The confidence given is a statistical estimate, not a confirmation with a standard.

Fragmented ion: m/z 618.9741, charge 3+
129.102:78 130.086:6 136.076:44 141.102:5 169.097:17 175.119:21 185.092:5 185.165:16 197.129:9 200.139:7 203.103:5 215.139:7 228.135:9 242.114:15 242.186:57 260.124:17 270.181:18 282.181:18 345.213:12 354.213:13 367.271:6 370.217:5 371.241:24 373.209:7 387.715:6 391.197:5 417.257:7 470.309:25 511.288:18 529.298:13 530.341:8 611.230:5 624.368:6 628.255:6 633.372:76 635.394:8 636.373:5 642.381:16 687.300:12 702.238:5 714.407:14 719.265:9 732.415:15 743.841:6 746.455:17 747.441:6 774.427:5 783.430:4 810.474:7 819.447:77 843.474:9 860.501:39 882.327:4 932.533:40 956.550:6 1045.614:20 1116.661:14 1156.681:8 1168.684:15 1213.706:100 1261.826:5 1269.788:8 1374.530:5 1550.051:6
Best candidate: GSE(+57.02)DC(+57.02)LYINIYVPVR (unlikely) or GSED(+57.02)C(+57.02)LYINIYVPVR (unlikely) or (+57.02)-GSEDC(+57.02)LYINIYVPVR (unlikely)
The peaks do not settle the modification site.
Annotated peaks (top candidate):
129.102 78 ?
130.086 6 ?
136.076 44 immonium Y
141.102 5 ?
169.097 17 ?
175.119 21 y1
185.092 5 ?
185.165 16 ?
197.129 9 ?
200.139 7 ?
203.103 5 ?
215.139 7 ?
228.135 9 ?
242.114 15 ?
242.186 57 ?
260.124 17 ?
270.181 18 ?
282.181 18 ?
345.213 12 ?
354.213 13 y3-NH3
367.271 6 ?
370.217 5 ?
371.241 24 y3
373.209 7 ?
387.715 6 ?
391.197 5 int YIN
417.257 7 ?
470.309 25 y4
511.288 18 ?
529.298 13 ?
530.341 8 ?
611.230 5 ?
624.368 6 ?
628.255 6 ?
633.372 76 y5
635.394 8 ?
636.373 5 ?
642.381 16 ?
687.300 12 ?
702.238 5 ?
714.407 14 ?
719.265 9 b6
732.415 15 ?
743.841 6 ?
746.455 17 y6
747.441 6 ?
774.427 5 ?
783.430 4 ?
810.474 7 ?
819.447 77 ?
843.474 9 y7-NH3
860.501 39 y7
882.327 4 b7
932.533 40 ?
956.550 6 y8-NH3
1045.614 20 ?
1116.661 14 ?
1156.681 8 ?
1168.684 15 ?
1213.706 100 ?
1261.826 5 ?
1269.788 8 ?
1374.530 5 ?
1550.051 6 ?

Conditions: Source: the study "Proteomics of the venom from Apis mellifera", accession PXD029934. Species sampled: Apis mellifera. Proteo-transcriptomic and comparative genomic study of the origin of bee venom genes across hymenopteran genomes. This dataset holds a single shotgun proteomics run of crude honeybee venom used to validate transcriptome-predicted venom proteins. The sample: material: crude venom. Protein digestion was performed with trypsin. These spectra were measured on Q Exactive HF-X.